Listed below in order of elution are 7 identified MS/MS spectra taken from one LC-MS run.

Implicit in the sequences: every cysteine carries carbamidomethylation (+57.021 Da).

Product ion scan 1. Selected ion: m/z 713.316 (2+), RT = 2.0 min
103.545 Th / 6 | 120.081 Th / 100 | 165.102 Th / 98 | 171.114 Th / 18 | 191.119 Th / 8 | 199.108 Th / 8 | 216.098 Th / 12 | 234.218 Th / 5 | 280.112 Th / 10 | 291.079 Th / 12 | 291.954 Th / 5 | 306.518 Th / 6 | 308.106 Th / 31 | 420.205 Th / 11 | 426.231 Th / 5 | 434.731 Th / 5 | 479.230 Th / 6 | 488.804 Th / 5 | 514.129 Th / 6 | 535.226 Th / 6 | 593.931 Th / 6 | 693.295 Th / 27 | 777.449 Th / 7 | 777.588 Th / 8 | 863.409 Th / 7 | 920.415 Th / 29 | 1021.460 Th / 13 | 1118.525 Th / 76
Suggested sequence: FCPTGGISADNMR
Match confidence: firm
Modified residues: only the fixed ones
Backbone bonds with an ion: 7 of 12
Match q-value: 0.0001
Ion assignments:
immonium F: 120.08
y11: 1118.53
b2: 308.11
y9: 920.42
y6: 693.30
internal-GI: 171.11
y10: 1021.46
internal-TGG: 216.10
y3: 420.21
a2: 280.11
internal-PT: 199.11
y8: 863.41
y4: 535.23
internal-PTGGI: 426.23

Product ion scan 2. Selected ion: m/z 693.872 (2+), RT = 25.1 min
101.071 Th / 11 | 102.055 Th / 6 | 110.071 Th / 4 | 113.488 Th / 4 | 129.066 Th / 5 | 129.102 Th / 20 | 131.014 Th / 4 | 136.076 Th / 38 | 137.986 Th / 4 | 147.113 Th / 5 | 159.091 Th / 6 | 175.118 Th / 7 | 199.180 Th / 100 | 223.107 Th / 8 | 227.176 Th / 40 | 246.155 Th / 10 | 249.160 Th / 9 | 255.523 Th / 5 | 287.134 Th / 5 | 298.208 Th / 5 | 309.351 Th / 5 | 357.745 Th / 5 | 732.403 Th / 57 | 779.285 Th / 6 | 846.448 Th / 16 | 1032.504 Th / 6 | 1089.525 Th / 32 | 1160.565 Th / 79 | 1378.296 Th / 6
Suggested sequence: LIAGGENPEFIAR
Match confidence: firm
Modified residues: none
Backbone bonds with an ion: 7 of 12
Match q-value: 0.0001
Ion assignments:
a2: 199.18
y11: 1160.57
y6: 732.40
b2: 227.18
y10: 1089.53
y7: 846.45
internal-AG-CO: 101.07
y2: 246.16
y1: 175.12
y9: 1032.50
immonium E: 102.06
internal-AG: 129.07
b3: 298.21

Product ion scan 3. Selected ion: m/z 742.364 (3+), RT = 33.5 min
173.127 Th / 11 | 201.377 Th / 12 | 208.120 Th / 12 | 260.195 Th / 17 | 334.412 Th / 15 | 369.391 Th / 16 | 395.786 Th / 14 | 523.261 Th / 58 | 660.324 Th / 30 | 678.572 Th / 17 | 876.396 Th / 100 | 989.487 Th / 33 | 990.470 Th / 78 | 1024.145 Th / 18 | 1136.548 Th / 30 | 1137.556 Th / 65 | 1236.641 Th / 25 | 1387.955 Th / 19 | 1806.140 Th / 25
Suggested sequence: KQNQFSEQVFLSEHYNAR
Match confidence: good
Modified residues: none
Backbone bonds with an ion: 6 of 17
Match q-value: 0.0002
Protein: Ribosomal protein uS12 methylthiotransferase RimO (rimO, O25434)
Ion assignments:
y7: 876.40
b8: 990.47
y4: 523.26
y8: 989.49
y5: 660.32
y9: 1136.55

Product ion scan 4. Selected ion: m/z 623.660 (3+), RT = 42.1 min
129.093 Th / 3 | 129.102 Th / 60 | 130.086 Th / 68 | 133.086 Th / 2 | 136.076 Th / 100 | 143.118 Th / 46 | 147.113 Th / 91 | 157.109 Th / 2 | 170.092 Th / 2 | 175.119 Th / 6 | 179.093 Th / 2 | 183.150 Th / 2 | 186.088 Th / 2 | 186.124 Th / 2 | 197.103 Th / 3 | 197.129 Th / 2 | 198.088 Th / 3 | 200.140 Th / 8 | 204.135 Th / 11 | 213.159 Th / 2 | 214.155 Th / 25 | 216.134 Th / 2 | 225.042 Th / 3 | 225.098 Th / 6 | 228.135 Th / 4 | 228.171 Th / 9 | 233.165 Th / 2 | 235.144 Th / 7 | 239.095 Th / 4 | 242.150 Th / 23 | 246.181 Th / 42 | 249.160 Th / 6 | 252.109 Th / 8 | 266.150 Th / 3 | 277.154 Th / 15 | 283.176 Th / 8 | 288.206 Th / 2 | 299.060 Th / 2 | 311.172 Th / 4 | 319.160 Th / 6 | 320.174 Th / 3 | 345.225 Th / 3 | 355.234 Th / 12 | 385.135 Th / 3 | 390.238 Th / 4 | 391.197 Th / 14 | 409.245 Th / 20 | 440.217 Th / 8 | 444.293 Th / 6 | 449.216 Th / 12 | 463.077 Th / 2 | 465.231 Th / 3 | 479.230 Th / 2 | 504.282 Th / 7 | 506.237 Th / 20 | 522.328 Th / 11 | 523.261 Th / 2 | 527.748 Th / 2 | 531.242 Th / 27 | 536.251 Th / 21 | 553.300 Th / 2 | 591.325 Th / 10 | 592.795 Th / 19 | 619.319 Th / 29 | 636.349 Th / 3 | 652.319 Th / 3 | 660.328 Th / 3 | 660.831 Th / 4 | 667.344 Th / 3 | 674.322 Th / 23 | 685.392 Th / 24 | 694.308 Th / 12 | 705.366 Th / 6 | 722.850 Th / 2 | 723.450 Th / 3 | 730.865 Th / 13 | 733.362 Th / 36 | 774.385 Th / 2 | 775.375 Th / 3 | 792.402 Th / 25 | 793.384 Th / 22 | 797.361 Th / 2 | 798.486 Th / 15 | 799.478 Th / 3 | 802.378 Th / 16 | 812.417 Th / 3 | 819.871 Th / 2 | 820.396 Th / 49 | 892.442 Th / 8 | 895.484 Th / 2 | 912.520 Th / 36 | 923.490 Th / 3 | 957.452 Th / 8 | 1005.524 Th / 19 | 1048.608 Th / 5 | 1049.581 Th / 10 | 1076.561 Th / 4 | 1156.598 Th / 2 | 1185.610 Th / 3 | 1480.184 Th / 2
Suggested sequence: RYEGINSHNLYLYVK
Match confidence: firm
Modified residues: none
Backbone bonds with an ion: 13 of 14
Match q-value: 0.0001
Protein: Large ribosomal subunit protein uL4 (rplD, Q9ZJR5)
Ion assignments:
immonium Y: 136.08
y1: 147.11
y1-NH3: 130.09
y1-H2O: 129.10
b7: 820.40
y2: 246.18
b6: 733.36
y7: 912.52
b5: 619.32
a7: 792.40
y5: 685.39
b11 2+: 674.32
b9 2+: 536.25
y3: 409.25
b4: 506.24
b10 2+: 592.80
b7-H2O: 802.38
internal-LY: 277.15
internal-NLY: 391.20
b12 2+: 730.87
b3: 449.22
y4: 522.33
a5: 591.33
y8: 1049.58
y2-H2O: 228.17
internal-HN: 252.11
b8: 957.45
internal-IN-CO: 200.14
internal-YLY: 440.22
internal-NLYL: 504.28
internal-SH: 225.10
internal-LY-CO: 249.16
a6: 705.37
internal-IN: 228.14
internal-LYL: 390.24
b2: 320.17
internal-SH-CO: 197.10
y7-NH3: 895.48
internal-LYLY: 553.30
b8 2+: 479.23

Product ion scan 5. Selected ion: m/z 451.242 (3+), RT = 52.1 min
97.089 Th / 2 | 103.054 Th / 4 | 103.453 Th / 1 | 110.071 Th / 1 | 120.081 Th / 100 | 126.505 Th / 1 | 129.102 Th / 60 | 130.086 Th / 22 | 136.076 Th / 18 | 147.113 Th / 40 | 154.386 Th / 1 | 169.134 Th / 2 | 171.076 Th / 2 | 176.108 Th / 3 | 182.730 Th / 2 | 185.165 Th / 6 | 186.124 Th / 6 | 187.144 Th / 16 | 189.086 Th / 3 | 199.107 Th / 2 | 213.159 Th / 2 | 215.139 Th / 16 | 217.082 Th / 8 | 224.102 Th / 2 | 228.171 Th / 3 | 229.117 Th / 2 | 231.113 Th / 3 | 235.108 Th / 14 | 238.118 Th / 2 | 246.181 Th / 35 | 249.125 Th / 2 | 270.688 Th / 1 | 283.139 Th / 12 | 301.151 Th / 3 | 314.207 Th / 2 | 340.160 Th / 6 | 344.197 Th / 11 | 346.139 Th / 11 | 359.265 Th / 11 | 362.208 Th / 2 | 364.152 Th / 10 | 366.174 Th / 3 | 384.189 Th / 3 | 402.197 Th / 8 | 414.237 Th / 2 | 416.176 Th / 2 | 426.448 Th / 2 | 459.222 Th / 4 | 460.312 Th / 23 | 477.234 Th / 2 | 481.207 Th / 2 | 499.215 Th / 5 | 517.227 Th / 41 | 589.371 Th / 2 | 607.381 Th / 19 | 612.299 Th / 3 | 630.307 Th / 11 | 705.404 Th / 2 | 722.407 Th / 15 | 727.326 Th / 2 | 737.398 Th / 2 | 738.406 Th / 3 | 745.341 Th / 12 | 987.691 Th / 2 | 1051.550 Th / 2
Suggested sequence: DGKTDLDFTIVK
Match confidence: firm
Modified residues: none
Backbone bonds with an ion: 9 of 11
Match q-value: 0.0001
Protein: Aspartokinase (lysC, O25827)
Ion assignments:
immonium F: 120.08
y1-H2O: 129.10
b5: 517.23
y1: 147.11
y2: 246.18
y4: 460.31
y1-NH3: 130.09
y5: 607.38
internal-TI: 215.14
internal-TI-CO: 187.14
y6: 722.41
b7: 745.34
b3-H2O: 283.14
y3: 359.27
internal-DFT-H2O: 346.14
internal-FTI-H2O: 344.20
b6: 630.31
internal-DFT: 364.15
b4: 402.20
internal-TD: 217.08
internal-GK: 186.12
internal-IV-CO: 185.17
b5-H2O: 499.22
b3: 301.15
y2-H2O: 228.17
b4-H2O: 384.19
b6-H2O: 612.30
internal-TD-CO: 189.09
internal-FT-H2O: 231.11
internal-IV: 213.16
internal-LDFT: 477.23
internal-FTI: 362.21
internal-FT: 249.13
internal-TIV: 314.21
y5-H2O: 589.37
b7-H2O: 727.33
internal-DL: 229.12

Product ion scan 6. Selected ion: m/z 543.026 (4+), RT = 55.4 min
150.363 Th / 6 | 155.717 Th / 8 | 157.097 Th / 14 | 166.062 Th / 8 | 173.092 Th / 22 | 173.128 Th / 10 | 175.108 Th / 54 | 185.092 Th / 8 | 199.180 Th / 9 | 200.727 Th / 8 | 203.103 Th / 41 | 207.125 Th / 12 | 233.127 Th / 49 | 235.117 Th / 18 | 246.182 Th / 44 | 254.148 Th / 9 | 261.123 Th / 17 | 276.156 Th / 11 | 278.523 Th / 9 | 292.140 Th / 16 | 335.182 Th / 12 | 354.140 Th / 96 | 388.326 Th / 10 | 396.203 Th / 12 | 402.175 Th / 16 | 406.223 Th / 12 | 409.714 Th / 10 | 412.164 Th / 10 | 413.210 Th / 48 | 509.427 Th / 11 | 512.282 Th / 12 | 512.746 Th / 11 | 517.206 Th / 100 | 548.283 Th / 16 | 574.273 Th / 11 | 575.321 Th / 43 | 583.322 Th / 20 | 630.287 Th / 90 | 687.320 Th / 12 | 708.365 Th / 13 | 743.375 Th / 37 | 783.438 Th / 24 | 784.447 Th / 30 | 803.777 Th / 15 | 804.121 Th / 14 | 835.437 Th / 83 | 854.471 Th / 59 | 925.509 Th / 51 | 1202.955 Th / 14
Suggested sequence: DTHYLLGTAAGPHPYPTMVK
Match confidence: good
Modified residues: none
Backbone bonds with an ion: 7 of 19
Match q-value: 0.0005
Protein: Tryptophan synthase beta chain (trpB, P56142)
Ion assignments:
b4: 517.21
b3: 354.14
b5: 630.29
y7: 835.44
y2: 246.18
y5: 575.32
b6: 743.38
internal-THY: 402.18
internal-GPH: 292.14
y7-NH3 2+: 409.71

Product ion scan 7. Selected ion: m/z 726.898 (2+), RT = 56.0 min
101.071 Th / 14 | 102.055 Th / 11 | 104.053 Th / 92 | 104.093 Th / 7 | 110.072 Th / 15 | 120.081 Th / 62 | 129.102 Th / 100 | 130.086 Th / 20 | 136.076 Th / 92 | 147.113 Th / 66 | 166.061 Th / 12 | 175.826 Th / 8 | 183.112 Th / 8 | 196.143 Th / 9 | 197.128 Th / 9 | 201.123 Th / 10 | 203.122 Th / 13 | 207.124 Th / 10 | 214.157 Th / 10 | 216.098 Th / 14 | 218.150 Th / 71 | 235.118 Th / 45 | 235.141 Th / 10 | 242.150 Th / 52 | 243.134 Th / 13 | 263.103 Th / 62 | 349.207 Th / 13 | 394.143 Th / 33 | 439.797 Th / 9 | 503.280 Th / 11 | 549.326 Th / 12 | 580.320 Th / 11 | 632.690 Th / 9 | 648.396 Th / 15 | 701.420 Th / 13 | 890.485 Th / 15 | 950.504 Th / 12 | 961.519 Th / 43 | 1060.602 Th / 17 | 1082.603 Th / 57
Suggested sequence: GALEPHFVVGIDAK
Match confidence: good
Modified residues: none
Backbone bonds with an ion: 6 of 13
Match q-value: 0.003
Protein: tRNA-specific 2-thiouridylase MnmA (mnmA, O25893)
Ion assignments:
y1-H2O: 129.10
y2: 218.15
y1: 147.11
immonium F: 120.08
y10: 1082.60
b3: 242.15
y1-NH3: 130.09
immonium H: 110.07
a2: 101.07
y7: 701.42
b9: 950.50
y5: 503.28
internal-PHFVV: 580.32
immonium E: 102.06
y2-NH3: 201.12
a3: 214.16

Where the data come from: The sample: organism: Helicobacter pylori. Proteins were cut into peptides with trypsin.